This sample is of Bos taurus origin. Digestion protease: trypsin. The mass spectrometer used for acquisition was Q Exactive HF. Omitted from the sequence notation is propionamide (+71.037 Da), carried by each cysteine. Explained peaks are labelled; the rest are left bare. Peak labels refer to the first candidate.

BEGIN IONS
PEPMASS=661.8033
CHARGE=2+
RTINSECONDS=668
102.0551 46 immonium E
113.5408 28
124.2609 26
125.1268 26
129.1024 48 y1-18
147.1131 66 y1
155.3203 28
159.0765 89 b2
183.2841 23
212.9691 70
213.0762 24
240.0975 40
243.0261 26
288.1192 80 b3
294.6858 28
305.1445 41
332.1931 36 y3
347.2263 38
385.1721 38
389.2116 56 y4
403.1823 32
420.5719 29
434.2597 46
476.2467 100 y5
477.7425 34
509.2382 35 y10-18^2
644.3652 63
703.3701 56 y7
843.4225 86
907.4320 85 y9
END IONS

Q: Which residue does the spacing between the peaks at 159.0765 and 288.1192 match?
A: The separation is 129.0427, consistent with glutamate (E) at residue mass 129.0426.

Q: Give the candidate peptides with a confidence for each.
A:
- TGEQGM[+15.9949]NLSGGQK - almost certain, 99%